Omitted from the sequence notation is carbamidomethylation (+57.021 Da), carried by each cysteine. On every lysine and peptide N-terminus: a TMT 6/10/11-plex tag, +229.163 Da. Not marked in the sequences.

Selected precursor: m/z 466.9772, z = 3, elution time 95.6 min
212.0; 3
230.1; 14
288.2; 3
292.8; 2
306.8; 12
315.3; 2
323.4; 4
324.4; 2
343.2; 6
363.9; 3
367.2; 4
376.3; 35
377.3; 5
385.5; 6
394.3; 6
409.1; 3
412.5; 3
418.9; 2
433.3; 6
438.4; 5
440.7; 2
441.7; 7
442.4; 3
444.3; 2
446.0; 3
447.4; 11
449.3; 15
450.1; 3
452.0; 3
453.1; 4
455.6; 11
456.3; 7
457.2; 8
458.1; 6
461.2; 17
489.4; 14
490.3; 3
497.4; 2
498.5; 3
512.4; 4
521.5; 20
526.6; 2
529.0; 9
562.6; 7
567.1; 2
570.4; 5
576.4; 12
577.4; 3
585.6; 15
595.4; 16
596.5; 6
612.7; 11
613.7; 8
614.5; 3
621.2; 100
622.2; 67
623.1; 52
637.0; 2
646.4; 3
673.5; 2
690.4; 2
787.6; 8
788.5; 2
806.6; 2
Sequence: LLRPNSLK (very high)
Precursor error: -1.9 ppm; Explained intensity: 26%; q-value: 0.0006; Source protein: MAP kinase-activating death domain protein (Madd, Q80U28); Location: 807-814; Order not fixed by the main ion series: L2-R3
Fragment matches: b3(2+) 306.8; b1 343.2; y1 376.3; y1 iso1 377.3; y5(2+) 394.3; p-18(3+) 461.2; y2 489.4; y2 iso1 490.3; b7(2+) 512.4; y7(2+) 529.0; y3 576.4; y3 iso1 577.4; b3-17 595.4; b3-17 iso1 596.5; y4 690.4; y5 787.6; y5 iso1 788.5

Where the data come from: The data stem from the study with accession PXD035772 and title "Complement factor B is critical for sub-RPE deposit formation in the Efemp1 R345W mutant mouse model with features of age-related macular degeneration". The origin of the sample is Mus musculus. Proteolysis was carried out with trypsin. MS2 spectra: CID, acquired on Orbitrap Fusion Lumos. Fragment tolerance: 0.5 m/z.